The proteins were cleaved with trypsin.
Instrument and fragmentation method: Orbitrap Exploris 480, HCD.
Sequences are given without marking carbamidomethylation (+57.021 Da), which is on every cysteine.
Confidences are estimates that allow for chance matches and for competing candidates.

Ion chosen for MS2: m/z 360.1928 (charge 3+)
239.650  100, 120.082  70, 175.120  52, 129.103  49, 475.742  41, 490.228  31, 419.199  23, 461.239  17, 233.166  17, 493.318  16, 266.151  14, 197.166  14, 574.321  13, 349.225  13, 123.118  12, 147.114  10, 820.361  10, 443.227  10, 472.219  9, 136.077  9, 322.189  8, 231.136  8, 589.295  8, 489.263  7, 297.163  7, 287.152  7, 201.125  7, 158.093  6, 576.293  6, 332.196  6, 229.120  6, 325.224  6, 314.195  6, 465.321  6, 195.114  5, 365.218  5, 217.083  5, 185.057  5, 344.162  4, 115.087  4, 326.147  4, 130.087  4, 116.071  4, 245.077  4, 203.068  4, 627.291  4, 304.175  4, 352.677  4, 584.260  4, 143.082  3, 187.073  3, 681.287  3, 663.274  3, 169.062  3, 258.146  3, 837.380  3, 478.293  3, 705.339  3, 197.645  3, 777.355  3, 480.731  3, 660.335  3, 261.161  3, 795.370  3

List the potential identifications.
1) KIDEDFRR [0.90]

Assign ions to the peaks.
Imm-F 120.082, y_1-NH3 158.093, y_1 175.120, int. ID-CO 201.125, int. DE-CO 217.083, int. ID 229.120, y_3-NH3^2 231.136, y_3^2 239.650, int. DE 245.077, y_4^2 297.163, y_2-NH3 314.195, y_5-H2O^2 352.677, y_6^2 419.199, y_7^2 475.742, y_3 478.293, y_4-NH3 576.293, b_5-NH3 584.260, y_5-NH3 705.339, y_6-NH3 820.361

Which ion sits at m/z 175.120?
m/z 175.120 is due to y_1, that is, the last residue (R), charge 1+.

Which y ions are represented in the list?
y1, y3, y4, y6 and y7.

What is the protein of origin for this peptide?
Apolipophorins (A0A8R2AHC4), residues 2427 to 2434; number of other genes with the same peptide: 2.